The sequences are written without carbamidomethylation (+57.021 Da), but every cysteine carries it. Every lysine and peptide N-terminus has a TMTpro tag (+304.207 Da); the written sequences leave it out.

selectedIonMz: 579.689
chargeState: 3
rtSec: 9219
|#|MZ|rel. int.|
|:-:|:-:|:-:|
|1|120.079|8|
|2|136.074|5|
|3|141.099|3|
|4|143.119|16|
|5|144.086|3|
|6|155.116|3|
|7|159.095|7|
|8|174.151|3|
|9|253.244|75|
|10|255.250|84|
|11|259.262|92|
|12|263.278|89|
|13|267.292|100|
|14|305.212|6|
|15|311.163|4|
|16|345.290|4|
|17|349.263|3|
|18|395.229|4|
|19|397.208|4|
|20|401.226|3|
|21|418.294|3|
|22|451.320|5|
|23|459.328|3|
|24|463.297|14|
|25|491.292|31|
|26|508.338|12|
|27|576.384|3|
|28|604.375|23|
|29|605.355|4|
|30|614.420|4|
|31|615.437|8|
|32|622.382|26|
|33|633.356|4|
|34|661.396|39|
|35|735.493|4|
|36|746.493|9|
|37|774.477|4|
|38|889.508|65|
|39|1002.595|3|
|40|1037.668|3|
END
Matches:
  WIGLDLINGK [99%]
PTMs: only the fixed ones; Calculated mass: 1736.0482 Da; Bonds covered: 9 of 9; Order not fixed by the main ion series: none
Fragment ions: whole tag at 305.21, y1 at 451.32, a1 at 463.30, b1 at 491.29, y2 at 508.34, a2 at 576.38, b2 at 604.38, y3-NH3 at 605.36, y3 at 622.38, b3 at 661.40, b4 at 774.48, b5 at 889.51, b6 at 1002.60

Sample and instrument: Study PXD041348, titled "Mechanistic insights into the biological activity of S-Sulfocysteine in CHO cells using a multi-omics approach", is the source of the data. organism=Cricetulus griseus. Experimental condition: run type: fraction series; strain: CHO-K1 GS; material: cells; extract: tryptic peptides, high pH reversed-phase fraction; fraction: fraction 4. Proteins were subjected to digestion with trypsin. Mass spectrometer: timsTOF Pro.